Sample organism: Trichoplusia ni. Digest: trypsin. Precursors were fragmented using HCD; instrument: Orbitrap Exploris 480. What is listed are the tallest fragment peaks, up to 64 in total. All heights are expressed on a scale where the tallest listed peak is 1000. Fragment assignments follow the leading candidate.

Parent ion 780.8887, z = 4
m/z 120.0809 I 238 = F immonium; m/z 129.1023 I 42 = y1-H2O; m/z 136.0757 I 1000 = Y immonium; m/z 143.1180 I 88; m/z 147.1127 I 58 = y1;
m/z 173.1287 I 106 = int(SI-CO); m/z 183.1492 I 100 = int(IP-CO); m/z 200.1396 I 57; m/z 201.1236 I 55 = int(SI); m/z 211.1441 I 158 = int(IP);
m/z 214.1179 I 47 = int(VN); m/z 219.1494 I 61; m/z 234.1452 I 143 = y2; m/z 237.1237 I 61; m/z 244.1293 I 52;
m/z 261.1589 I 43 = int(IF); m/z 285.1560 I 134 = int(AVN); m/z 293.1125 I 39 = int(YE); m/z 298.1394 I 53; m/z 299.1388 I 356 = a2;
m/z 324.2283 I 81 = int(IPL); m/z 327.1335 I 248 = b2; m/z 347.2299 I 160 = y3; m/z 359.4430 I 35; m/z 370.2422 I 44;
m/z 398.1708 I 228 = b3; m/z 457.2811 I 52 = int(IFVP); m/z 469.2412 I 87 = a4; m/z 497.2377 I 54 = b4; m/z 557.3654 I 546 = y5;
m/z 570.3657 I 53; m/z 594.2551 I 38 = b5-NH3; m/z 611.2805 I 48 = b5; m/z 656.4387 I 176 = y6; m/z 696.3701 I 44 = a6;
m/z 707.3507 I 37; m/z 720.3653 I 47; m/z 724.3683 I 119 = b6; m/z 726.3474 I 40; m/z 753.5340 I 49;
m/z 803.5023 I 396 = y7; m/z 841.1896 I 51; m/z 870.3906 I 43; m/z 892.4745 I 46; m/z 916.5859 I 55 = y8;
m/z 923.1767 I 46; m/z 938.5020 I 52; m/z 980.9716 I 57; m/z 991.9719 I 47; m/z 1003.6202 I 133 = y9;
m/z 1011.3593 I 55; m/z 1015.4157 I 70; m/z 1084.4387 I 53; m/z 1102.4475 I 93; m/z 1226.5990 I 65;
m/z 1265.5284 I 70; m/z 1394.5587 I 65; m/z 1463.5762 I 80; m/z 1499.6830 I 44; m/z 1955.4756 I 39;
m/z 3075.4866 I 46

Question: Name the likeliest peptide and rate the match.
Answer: YYAVNIPLRDGMDDDSYESIFVPIISK, probability 99%

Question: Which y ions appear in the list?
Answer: y1, y2, y3, y5, y6, y7, y8 and y9.

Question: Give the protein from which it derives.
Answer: Histone deacetylase (LOC113496752, A0A7E5VU84), residues 222 to 248 (not unique: other genes encoding it, 1).